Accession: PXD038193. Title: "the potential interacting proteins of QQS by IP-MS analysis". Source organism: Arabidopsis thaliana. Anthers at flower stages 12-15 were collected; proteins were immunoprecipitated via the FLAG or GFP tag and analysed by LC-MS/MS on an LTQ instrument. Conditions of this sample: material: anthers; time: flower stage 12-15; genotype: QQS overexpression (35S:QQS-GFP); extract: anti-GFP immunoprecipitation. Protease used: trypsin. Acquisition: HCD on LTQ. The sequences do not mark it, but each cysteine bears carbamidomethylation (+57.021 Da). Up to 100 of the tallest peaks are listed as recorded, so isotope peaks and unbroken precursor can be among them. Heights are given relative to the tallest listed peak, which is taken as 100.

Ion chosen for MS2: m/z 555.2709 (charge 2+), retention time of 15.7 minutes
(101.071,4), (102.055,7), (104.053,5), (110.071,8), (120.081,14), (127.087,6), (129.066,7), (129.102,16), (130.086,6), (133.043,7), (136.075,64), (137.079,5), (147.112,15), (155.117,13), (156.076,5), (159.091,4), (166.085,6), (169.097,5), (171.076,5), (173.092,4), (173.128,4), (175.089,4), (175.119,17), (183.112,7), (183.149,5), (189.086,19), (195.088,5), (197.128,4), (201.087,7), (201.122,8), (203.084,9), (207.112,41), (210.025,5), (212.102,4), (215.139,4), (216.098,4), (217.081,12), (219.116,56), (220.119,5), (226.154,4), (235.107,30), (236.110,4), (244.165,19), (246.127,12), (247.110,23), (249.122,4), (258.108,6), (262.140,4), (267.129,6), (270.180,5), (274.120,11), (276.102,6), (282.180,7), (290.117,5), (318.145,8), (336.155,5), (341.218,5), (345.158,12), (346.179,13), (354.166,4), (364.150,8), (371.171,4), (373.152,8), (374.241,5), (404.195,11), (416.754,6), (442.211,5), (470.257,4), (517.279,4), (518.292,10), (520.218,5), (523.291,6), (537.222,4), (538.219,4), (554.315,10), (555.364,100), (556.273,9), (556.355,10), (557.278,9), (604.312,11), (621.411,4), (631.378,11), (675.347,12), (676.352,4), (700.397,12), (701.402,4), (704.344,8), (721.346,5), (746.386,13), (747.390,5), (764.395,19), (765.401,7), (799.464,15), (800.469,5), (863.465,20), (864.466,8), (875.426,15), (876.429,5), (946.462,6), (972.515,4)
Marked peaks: y1 +K at 147.112, y2 +P at 244.165, y3 +C at 404.195, y4 +L at 517.279, y5 +S at 604.312, y6 +A at 675.347, y7 +A at 746.386, y8 +E at 875.426, y9 +A at 946.462, b2 +YA at 235.107, b3 +E at 364.150, y1-18 at 129.102, y1-17 at 130.086, y2-18 at 226.154, a2 at 207.112, a3 at 336.155, LCP internal at 371.171, immonium E at 102.055, immonium C(cam) at 133.043, immonium Y at 136.075, immonium Y+i at 137.079, b2+i at 236.110, y6+i at 676.352, y7+i at 747.390, y8+i at 876.429
Top hit: YAEAASLCPK
Reliability: very strong
Modifications: only the fixed ones
Theoretical neutral mass: 1108.5223 Da
Observed mass: 1108.527 Da
Order not fixed by the main ion series: none